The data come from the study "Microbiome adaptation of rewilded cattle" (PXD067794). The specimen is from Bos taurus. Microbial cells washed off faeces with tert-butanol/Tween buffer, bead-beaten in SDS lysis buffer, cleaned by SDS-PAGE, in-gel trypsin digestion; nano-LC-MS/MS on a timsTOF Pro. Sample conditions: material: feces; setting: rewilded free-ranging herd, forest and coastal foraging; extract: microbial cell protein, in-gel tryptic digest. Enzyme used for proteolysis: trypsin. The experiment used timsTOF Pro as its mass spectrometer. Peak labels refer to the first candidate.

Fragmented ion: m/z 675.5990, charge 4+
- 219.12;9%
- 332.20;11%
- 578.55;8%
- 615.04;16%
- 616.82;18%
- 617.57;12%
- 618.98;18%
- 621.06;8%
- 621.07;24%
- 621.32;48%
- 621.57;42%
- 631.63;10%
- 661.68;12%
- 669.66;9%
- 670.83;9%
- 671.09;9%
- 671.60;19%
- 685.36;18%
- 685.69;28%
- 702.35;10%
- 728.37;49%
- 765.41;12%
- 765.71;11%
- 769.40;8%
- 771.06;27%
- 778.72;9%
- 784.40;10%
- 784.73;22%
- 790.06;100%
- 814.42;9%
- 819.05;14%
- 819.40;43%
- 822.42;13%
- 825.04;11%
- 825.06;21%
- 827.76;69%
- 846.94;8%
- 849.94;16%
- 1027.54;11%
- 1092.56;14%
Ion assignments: {"y13++": 814.42, "y14++ +A": 849.94, "y17+++ +GNL": 661.68, "y18++ +A": 1027.54, "y18+++": 685.36, "y19+++ +E": 728.37, "y20+++ +Q": 771.06, "y21+++ +G": 790.06, "y22+++ +L": 827.76, "y22++++": 621.07, "b2 +AF": 219.12, "b3 +L": 332.20, "y7-NH3": 822.42, "p-H2O++++": 671.09, "y22++++ M+1": 621.32, "y22++++ M+2": 621.57, "y18+++ M+1": 685.69}
Top hit: AFLGQEAGNLADLKERM[Oxidation]DYLSTLK [high]
Formula: C118H191N31O39S
Intensity explained: 61%
Cleavages seen: 8 of 23
From protein: SLC3A2 protein (SLC3A2, Q08DL0)
Taxon: Bos taurus
Order not fixed by the main ion series: A1-F2, G8-L10, D12-K24